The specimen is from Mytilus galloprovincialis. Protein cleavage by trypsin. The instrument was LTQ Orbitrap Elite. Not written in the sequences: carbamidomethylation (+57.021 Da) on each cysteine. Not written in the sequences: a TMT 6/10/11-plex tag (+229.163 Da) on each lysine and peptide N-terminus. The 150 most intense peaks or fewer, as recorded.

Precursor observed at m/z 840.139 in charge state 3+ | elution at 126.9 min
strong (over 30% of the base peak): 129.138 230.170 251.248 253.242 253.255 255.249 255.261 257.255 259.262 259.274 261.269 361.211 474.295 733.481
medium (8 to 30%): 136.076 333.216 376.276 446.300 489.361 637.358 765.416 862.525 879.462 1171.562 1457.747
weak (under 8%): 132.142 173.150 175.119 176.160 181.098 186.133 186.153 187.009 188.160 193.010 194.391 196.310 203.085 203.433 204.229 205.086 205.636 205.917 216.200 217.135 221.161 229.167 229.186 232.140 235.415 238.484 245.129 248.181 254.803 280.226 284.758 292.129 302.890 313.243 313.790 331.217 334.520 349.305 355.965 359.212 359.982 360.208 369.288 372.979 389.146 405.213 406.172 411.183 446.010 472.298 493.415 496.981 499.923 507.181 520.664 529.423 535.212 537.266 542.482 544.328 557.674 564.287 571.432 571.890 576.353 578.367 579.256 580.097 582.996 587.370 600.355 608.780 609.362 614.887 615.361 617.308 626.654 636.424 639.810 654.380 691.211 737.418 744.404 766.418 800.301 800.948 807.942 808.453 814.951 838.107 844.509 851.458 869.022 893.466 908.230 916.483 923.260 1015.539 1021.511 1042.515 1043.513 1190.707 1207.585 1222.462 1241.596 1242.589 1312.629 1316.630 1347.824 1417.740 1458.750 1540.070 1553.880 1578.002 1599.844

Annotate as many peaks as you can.
y1 376.28
y2 489.36
y3 636.42
y4 733.48
y5 862.53
b1 361.21
b2 474.30
b3 637.36
b4 765.42
b5 879.46
b6 1042.52
b7 1171.56
b11^2 893.47
y5-H2O 844.51
a1 333.22
a2 446.30
a3 609.36
a4 737.42
IYQ internal 405.21
YQN internal 406.17
QNYE internal 535.21
GKE internal 544.33
Imm-Y 136.08
intact tag 230.17
reporter 129.14
b4 M+1 766.42

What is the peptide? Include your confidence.
MIYQNYEAGKEPFIK (confident, 99%)

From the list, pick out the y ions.
y1, y2, y3, y4 and y5.

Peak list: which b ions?
b1, b2, b3, b4, b5, b6, b7 and b11.